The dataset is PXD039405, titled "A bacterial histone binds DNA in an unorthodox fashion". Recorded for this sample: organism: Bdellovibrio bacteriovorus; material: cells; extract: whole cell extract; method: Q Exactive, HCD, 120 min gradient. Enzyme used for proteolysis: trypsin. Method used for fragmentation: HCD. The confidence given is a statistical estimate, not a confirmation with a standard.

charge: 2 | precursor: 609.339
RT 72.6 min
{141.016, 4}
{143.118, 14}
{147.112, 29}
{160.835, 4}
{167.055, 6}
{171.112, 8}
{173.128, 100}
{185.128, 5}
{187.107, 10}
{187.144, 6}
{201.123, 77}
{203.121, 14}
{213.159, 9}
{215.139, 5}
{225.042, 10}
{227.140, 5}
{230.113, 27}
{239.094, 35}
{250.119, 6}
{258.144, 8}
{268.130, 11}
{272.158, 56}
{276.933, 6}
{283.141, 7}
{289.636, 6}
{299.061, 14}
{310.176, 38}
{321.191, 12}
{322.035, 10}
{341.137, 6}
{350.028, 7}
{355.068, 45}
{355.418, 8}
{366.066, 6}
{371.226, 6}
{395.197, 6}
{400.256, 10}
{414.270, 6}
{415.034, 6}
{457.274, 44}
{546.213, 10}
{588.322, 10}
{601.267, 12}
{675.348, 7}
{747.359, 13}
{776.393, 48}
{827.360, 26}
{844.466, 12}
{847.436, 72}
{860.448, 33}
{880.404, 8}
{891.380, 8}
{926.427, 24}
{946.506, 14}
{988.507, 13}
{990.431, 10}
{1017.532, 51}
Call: SIAVASTMGPGVK (confidence 90%)
Modifications: none; Chemical formula: C52H92N14O17S; Calculated monoisotopic mass: 1216.6486 Da; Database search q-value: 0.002; Protein's organism: Bdellovibrio bacteriovorus; Neutral mass: 1216.663 Da; Order taken from the database: S1-I2, S6-T7, P10-V12
Assignments:
143.118 int AV-CO
147.112 y1
171.112 int AV
173.128 a2
185.128 int IA
201.123 b2
258.144 int VAS
272.158 b3
371.226 b4
400.256 y4
457.274 y5
588.322 y6
776.393 y8
847.436 y9
946.506 y10
1017.532 y11